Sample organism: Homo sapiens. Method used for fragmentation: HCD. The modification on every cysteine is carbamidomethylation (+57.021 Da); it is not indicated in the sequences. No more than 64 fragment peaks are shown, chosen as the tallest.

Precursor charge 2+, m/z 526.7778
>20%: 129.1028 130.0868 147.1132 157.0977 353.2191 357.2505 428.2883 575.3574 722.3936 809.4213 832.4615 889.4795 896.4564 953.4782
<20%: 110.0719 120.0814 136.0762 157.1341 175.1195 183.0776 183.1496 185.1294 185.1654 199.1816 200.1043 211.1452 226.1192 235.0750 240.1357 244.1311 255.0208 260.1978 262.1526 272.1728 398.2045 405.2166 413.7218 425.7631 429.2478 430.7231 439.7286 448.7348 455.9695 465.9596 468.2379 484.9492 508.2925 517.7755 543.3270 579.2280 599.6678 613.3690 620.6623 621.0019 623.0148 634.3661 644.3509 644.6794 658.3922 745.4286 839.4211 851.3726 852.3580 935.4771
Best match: VGSSM(+15.99)FAPLK
Probability correct: 0.99
Chemical formula: C47H77N11O14S
Share of listed intensity explained: 68%
Bond coverage: 9 of 9
Protein's organism: Homo sapiens
Residues whose order the peaks leave open: none
Fragment annotation:
147.1132: y1
260.1978: y2
357.2505: y3
428.2883: y4
575.3574: y5
722.3936: y6
809.4213: y7
405.2166: y7 2+
896.4564: y8
448.7348: y8 2+
953.4782: y9
157.0977: b2
244.1311: b3
130.0868: y1-NH3
658.3922: y6-CH4SO
745.4286: y7-CH4SO
832.4615: y8-CH4SO
439.7286: y8-H2O 2+
889.4795: y9-CH4SO
935.4771: y9-H2O
468.2379: y9-H2O 2+
226.1192: b3-H2O
129.1028: a2
517.7755: prec-H2O 2+
183.1496: int(PL-CO)
211.1452: int(PL)
235.0750: int(SM(+15.99))
429.2478: int(FAPL)
120.0814: immonium F